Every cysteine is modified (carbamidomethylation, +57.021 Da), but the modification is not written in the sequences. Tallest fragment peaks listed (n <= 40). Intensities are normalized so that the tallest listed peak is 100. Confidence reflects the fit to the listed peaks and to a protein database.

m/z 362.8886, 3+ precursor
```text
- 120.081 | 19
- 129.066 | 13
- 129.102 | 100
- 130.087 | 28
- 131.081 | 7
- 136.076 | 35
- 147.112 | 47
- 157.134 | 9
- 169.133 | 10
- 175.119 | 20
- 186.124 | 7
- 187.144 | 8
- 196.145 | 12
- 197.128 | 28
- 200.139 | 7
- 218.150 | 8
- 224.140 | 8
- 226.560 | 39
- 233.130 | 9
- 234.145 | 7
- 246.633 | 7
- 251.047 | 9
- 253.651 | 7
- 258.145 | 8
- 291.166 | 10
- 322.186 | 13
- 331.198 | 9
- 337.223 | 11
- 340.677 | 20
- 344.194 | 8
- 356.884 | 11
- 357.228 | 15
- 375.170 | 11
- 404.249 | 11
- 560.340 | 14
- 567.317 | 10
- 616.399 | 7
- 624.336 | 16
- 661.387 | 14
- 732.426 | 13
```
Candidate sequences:
  QIIATGKVEK - highly likely, 90%
Chemical formula: C48H87N13O15
Calculated monoisotopic mass: 1085.6445 Da
Precursor error: -0.4 ppm
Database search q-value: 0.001
Protein: PDZ domain-containing protein (CBS1_03955, A0ABX5QR70)
Observed mass: 1085.644 Da
Residues whose order the peaks leave open: Q1-I3, G6-E9
Fragment ions: y1-H2O at 129.102 | y1-NH3 at 130.087 | y1 at 147.112 | b2-H2O at 224.140 | y2-H2O at 258.145 | y6++ at 331.198 | b3-H2O at 337.223 | precursor-H2O+++ at 356.884 | y5 at 560.340 | b6-NH3 at 567.317 | y6 at 661.387 | y7 at 732.426

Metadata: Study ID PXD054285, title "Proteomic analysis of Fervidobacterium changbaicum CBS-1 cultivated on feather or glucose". Sampled organism(s): Fervidobacterium changbaicum. The peptides come from proteins digested with trypsin. Recorded on Orbitrap Exploris 480.